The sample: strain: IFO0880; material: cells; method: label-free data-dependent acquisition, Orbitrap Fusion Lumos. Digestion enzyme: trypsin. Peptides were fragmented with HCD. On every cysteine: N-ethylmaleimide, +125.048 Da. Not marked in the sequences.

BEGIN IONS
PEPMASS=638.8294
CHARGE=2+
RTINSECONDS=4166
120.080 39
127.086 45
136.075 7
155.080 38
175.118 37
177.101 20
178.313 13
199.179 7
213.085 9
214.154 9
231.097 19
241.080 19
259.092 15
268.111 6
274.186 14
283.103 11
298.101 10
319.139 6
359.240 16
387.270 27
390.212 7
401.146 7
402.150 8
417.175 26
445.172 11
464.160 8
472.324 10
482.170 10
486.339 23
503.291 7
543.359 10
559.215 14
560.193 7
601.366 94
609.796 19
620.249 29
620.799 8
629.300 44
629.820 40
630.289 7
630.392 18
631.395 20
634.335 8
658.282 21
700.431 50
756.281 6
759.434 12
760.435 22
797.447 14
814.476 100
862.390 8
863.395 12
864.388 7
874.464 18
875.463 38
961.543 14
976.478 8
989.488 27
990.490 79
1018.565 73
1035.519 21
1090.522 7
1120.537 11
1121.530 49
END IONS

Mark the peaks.
175.118 [y1] | 274.186 [y2] | 387.270 [y3] | 486.339 [y4] | 601.366 [y5] | 700.431 [y6] | 814.476 [y7] | 961.543 [y8] | 1018.565 [y9] | 259.092 [b2] | 797.447 [y7-NH3] | 241.080 [b2-H2O] | 298.101 [b3-H2O] | 445.172 [b4-H2O] | 559.215 [b5-H2O] | 560.193 [b5-NH3] | 658.282 [b6-H2O] | 231.097 [a2] | 629.820 [p-H2O(2+)] | 319.139 [GFN internal] | 120.080 [immonium F]

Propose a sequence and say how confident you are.
EEGFNVDVLVR (99%)

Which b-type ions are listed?
b2.

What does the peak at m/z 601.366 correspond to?
You are looking at y5 at m/z 601.366, which corresponds to the last 5 residues (DVLVR), charge 1+.

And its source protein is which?
Dolichol-phosphate mannosyltransferase subunit 1 (Rt10032_c04g1747, A0A511KBH8, Rhodotorula toruloides), residues 115 to 125 (shared; other genes: 2).